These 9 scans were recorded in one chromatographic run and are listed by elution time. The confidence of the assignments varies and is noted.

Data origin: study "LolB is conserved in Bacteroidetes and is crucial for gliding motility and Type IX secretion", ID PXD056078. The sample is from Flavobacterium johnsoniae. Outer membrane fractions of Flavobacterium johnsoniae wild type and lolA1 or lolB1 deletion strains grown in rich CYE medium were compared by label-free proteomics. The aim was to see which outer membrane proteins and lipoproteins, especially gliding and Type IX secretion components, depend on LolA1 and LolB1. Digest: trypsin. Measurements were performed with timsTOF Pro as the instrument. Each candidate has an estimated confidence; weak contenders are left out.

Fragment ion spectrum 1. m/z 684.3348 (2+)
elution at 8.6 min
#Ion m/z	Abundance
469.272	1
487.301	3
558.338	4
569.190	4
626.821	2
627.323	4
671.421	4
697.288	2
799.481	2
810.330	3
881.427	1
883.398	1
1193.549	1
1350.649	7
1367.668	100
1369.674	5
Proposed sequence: N(+0.98)GGSDHQIAPSKR (high, 90%)
Precursor neutral mass: 1366.655 Da
Fragment assignments: 487.301 y4, 558.338 y5, 671.421 y6, 799.481 y7, 626.821 y12++, 569.190 b6, 810.330 b8, 1193.549 b12, 1367.668 p

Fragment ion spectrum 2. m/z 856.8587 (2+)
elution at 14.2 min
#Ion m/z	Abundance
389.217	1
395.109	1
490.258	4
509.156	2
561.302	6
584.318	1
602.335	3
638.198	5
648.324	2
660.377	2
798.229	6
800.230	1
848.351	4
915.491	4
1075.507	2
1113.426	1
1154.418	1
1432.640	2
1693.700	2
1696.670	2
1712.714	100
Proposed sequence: C(+39.99)HNNEC(+57.02)PTGVATQNK (moderate, 75%)
Precursor neutral mass: 1711.703 Da
Fragment assignments: 389.217 y3, 490.258 y4, 561.302 y5, 660.377 y6, 915.491 y9, 1075.507 y10, 1432.640 y13, 395.109 b3, 509.156 b4, 638.198 b5, 798.229 b6, 848.351 p-NH3++, 1712.714 p

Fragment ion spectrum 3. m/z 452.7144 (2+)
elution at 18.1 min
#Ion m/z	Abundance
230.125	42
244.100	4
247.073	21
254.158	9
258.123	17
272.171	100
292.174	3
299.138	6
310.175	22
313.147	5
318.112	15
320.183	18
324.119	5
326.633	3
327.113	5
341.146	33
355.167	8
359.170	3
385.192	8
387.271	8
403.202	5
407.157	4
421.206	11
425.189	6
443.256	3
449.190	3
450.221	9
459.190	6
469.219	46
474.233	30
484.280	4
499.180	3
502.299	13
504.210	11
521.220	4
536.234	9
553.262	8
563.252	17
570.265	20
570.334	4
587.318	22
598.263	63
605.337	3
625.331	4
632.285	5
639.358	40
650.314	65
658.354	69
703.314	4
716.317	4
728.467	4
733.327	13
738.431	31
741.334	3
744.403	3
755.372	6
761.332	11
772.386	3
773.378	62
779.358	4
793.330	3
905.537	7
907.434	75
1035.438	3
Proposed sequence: MN(+0.98)ALSDPR (very high, 99%)
Protein match: RagB/SusD domain protein (Fjoh_0404, A5FMX2)
Position in protein: 289-296
Taxon: Flavobacterium johnsoniae
Precursor neutral mass: 903.414 Da
Fragment assignments: 272.171 y2, 474.233 y4, 587.318 y5, 658.354 y6, 773.378 y7, 247.073 b2, 318.112 b3, 755.372 y7-H2O

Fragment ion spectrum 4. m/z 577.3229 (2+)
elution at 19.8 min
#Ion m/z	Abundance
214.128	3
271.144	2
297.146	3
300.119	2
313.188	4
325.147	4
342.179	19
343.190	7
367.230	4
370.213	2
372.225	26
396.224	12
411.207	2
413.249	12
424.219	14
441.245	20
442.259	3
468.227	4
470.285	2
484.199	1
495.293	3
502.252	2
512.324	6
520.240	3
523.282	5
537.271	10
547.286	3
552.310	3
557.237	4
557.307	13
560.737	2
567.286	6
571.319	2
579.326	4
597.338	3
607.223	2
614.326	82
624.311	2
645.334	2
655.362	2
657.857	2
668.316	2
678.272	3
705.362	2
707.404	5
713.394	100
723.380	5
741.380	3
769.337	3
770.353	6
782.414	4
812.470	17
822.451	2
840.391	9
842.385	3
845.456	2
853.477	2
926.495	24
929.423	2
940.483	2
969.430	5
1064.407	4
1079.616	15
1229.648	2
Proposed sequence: AGVNVVGGGAPGAK (high, 90%)
Precursor neutral mass: 1152.631 Da
Cleavage: one end was not made by the enzyme
Fragment assignments: 372.225 y4, 557.307 y7, 614.326 y8, 713.394 y9, 812.470 y10, 926.495 y11, 342.179 b4, 441.245 b5, 597.338 b7, 782.414 b10, 325.147 b4-NH3, 424.219 b5-NH3, 523.282 b6-NH3, 579.326 b7-H2O, 413.249 a5, 313.188 int(VNV)

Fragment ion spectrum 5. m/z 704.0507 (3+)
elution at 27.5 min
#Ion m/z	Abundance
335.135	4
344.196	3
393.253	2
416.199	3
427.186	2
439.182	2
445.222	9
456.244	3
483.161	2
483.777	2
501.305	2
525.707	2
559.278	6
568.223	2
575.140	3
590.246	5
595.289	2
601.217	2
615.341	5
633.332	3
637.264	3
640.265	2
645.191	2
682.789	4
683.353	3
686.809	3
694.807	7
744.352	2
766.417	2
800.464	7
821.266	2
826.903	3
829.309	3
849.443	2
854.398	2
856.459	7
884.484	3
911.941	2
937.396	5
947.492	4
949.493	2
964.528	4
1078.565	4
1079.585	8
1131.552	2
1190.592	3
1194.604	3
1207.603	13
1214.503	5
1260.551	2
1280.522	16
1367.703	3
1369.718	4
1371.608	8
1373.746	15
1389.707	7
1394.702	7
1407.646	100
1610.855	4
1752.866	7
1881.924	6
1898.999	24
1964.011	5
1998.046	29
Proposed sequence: IVGETGGK(+57.02)DFIIAHPSANVK (very low, 20%); or IVGETGGKDFIIAH(+57.02)PSANVK (very low, 15%)
Precursor neutral mass: 2109.130 Da
Fragment assignments under the best match: 615.341 y6, 1610.855 y15, 856.459 y16++, 949.493 y18++, 1964.011 b19

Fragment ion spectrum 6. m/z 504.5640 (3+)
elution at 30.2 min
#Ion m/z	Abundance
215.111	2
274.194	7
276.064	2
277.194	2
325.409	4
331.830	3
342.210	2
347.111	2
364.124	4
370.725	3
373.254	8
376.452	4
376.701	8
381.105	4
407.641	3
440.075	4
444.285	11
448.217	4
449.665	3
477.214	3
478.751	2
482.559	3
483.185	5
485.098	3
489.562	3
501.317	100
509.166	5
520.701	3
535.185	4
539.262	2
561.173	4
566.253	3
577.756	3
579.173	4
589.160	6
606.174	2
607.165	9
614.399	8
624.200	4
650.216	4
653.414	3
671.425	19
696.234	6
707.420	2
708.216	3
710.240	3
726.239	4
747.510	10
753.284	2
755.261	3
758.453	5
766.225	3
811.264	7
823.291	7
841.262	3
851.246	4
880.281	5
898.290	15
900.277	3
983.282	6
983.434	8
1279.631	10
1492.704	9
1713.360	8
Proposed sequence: SDHQDFSGIGAVVR, carrying an aluminium ion in place of three protons (+23.958 Da) at an undetermined site (high, 90%)
Protein match: Susd and RagB outer membrane lipoprotein (SAMN05444388_10227, A0A1M5IBB6)
Position in protein: 328-341
Taxon: Flavobacterium johnsoniae
Precursor neutral mass: 1510.670 Da
Fragment assignments: 373.254 y3, 444.285 y4, 501.317 y5, 614.399 y6, 671.425 y7, 758.453 y8, 607.165 b5, 841.262 b7, 898.290 b8, 370.725 y8-H2O++, 589.160 b5-H2O, 880.281 b8-H2O, 579.173 a5

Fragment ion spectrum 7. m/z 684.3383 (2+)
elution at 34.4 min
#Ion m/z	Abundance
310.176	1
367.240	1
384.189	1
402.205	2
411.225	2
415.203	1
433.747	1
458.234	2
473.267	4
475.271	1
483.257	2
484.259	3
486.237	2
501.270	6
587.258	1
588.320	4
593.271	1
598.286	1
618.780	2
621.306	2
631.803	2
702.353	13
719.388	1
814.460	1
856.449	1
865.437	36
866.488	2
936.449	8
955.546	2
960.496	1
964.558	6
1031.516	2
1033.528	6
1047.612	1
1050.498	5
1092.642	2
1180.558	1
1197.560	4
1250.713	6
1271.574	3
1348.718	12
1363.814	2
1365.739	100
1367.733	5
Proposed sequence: GIFNAYNAVENR (high, 90%)
Precursor neutral mass: 1366.662 Da
Cleavage: one end was not made by the enzyme
Fragment assignments: 588.320 y5, 702.353 y6, 936.449 y8, 1050.498 y9, 1197.560 y10, 1180.558 y10-NH3, 415.203 b4-NH3, 486.237 b5-NH3

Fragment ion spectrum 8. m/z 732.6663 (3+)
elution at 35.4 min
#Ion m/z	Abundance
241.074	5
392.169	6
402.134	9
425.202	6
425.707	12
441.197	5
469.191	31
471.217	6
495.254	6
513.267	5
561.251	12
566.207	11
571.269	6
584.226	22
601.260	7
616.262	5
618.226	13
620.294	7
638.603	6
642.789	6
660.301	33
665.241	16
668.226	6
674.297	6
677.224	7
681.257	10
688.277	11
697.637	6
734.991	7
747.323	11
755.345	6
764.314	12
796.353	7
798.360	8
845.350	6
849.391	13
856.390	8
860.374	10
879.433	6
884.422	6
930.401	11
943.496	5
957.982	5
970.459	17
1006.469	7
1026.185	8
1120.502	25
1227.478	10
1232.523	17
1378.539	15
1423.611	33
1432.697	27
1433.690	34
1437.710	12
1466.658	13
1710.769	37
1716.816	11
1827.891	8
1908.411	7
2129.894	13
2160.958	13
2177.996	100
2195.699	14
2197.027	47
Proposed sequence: QEEVDYLAQN(+0.98)GVHYSWEK (low, 40%)
Precursor neutral mass: 2194.977 Da
Fragment assignments: 849.391 y6, 425.202 y6++, 1120.502 y9, 660.301 y11++, 1432.697 y12, 1710.769 y14, 764.314 b6, 616.262 y10-NH3++, 469.191 b4-NH3, 584.226 b5-NH3, 860.374 b7-NH3, 1466.658 b13-H2O, 1433.690 y12 isotope

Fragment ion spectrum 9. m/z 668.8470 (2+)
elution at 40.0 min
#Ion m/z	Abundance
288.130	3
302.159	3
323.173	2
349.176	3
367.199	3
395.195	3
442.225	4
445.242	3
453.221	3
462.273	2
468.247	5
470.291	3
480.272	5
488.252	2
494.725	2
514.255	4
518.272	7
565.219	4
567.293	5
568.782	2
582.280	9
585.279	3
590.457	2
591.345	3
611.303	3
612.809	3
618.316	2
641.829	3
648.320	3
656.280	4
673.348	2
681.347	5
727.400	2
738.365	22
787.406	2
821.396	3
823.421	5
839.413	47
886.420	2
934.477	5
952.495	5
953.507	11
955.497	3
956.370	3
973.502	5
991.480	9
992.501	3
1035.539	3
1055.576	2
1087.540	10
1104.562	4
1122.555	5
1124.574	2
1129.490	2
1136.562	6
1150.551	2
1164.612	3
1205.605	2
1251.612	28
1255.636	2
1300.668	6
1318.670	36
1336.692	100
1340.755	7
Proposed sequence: LTST(-18.01)ITGVEMFR (high, 85%)
Protein match: Elongation factor Tu (tuf, A5FIJ9)
Position in protein: 253-264
Taxon: Flavobacterium johnsoniae
Precursor neutral mass: 1335.679 Da
Fragment assignments: 453.221 y3, 582.280 y4, 681.347 y5, 738.365 y6, 839.413 y7, 952.495 y8, 1035.539 y9, 518.272 y9++, 1122.555 y10, 821.396 y7-H2O, 934.477 y8-H2O, 468.247 y8-NH3++, 1104.562 y10-H2O, 1205.605 y11-H2O, 367.199 b4-H2O